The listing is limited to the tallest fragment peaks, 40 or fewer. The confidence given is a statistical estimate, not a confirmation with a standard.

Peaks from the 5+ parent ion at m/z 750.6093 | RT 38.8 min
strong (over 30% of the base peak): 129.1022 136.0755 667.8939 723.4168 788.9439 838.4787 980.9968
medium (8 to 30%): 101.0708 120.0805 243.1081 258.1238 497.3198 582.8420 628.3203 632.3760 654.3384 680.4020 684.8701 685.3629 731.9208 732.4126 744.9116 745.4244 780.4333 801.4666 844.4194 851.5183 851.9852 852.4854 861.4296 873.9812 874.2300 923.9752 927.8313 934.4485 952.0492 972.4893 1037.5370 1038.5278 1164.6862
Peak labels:
ion	m/z
y4	497.3198
y6	723.4168
y7	851.5183
y10	1164.6862
y10^2	582.8420
y11^2	632.3760
y12^2	667.8939
y13^2	731.9208
y14^2	788.9439
y15^2	838.4787
y17^2	952.0492
b2	258.1238
b16^2	923.9752
b17^2	980.9968
b17^3	654.3384
b18^2	1037.5370
y1-H2O	129.1022
y14-NH3^2	780.4333
b17-NH3^2	972.4893
int. QN	243.1081
imm. Q	101.0708
imm. F	120.0805
Sequence: AWTKLQQLSGNKESFQNLVNQAVAEIKPEPPRK [90%]
Modifications: none
Cleavages seen: 12 of 32
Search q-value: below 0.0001
Protein's organism: Akkermansia muciniphila
Order not shown by the fragments: A1-W2, T3-Q16, A24-I26, P28-E29, P30-K33

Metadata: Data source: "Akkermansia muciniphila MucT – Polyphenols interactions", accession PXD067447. Source organism: Akkermansia muciniphila ATCC BAA-835. Sample details: strain: MucT (ATCC BAA-835); material: cells; medium: basal medium; treatment: vehicle control; time: 21 h. For digestion, trypsin was used. The spectra come from Orbitrap Exploris 480, and fragmentation was by HCD.